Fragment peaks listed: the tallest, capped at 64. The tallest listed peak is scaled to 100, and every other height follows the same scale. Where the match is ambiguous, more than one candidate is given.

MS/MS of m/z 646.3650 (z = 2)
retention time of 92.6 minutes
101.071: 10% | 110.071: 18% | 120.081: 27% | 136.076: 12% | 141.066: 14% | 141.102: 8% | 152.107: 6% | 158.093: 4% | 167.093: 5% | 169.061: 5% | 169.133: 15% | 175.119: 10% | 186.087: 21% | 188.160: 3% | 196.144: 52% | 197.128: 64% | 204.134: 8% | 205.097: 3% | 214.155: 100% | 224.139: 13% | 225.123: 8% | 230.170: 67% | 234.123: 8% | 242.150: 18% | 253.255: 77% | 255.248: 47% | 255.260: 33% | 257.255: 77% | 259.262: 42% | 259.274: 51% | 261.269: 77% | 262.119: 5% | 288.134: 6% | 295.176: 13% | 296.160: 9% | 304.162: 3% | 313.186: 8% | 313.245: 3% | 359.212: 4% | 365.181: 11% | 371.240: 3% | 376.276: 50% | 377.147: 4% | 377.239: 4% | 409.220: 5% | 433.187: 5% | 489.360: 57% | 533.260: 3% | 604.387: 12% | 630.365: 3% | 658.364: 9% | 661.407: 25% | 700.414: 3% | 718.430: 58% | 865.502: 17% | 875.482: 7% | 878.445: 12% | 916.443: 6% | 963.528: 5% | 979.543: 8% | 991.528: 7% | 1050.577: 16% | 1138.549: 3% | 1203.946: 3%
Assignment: QIANFGGDIK(+229.16)
How sure: firm, 99%
Modifications: a TMT 6/10/11-plex tag on K10 | Calculated mass: 1290.7135 Da | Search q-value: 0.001 | From protein: Plastin-3 (MGAL_10B016256, A0A8B6C763)
Peak labels: 376.276 -> y1, 489.360 -> y2, 604.387 -> y3, 661.407 -> y4, 718.430 -> y5, 865.502 -> y6, 979.543 -> y7, 1050.577 -> y8, 242.150 -> b2, 313.186 -> b3, 700.414 -> y5-H2O, 224.139 -> b2-H2O, 225.123 -> b2-NH3, 295.176 -> b3-H2O, 296.160 -> b3-NH3, 409.220 -> b4-H2O, 101.071 -> a1, 214.155 -> a2, 262.119 -> internal-FGG, 377.147 -> internal-FGGD, 120.081 -> immonium F, 230.170 -> whole tag

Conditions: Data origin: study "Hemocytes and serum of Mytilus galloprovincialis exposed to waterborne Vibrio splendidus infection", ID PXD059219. Species: Mytilus galloprovincialis. Mediterranean mussels were challenged with waterborne Vibrio splendidus for 24 hours and hemolymph proteomes were compared with unchallenged controls. Hemocytes and serum were analysed separately, each as a TMT 10-plex of 5 control and 5 infected pools, fractionated into 8 high-pH fractions. Conditions of this sample: run type: fraction series; material: hemocytes; tmt mix: 5 control and 5 Vibrio splendidus infected pools; fraction: high pH fraction 3. Digestion: trypsin. What were the spectra measured on? LTQ Orbitrap Elite.